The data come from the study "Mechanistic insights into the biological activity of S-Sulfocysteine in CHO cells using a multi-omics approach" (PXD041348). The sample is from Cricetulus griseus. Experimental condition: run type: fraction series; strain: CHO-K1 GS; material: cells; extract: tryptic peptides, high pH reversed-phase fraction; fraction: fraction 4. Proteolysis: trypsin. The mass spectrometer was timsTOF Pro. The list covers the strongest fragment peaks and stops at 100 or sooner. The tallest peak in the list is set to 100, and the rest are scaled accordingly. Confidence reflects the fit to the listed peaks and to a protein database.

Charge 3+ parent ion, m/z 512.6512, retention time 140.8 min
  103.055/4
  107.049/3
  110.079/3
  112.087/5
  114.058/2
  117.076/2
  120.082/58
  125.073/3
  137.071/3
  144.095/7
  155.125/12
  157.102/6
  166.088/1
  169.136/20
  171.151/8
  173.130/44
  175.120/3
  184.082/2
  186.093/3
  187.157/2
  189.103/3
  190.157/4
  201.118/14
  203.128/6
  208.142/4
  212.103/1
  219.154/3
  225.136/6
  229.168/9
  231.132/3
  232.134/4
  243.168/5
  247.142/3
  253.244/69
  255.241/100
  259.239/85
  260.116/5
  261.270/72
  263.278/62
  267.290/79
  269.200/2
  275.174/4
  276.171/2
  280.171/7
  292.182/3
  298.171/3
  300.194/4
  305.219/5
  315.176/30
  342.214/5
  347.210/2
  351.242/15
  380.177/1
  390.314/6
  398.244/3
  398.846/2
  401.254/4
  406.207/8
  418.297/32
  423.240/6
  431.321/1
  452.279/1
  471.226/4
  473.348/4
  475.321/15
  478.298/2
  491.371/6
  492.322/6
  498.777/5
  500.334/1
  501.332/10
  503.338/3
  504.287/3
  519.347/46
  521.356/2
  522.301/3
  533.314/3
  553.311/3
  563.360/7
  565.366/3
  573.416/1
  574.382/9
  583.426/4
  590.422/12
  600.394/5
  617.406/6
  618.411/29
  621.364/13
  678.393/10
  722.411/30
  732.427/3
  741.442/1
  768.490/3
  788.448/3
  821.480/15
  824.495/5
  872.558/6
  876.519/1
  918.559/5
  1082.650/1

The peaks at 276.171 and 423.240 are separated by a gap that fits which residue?
The observed gap, 147.069, agrees with the residue mass of phenylalanine (F), 147.068.

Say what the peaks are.
ion	m/z
imm(F)	120.082
b2	519.347
b1	418.297
y6	722.411
b3	618.411
y7	821.480
y5	621.364
a3	590.422
b2-H2O	501.332
y3-NH3	406.207
y3	423.240
b3-H2O	600.394
imm(R-NH3)	112.087
y8	918.559
y4	522.301
y4-H2O	504.287
y1	175.120
y2	276.171

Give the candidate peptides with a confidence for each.
[+304.2071]-LTVPVTVVFTR (99%)

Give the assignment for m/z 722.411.
The ion at m/z 722.411 is y6, corresponding to the last 6 residues (TVVFTR), charge 1+.

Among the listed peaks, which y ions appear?
y1, y2, y3, y4, y5, y6, y7 and y8.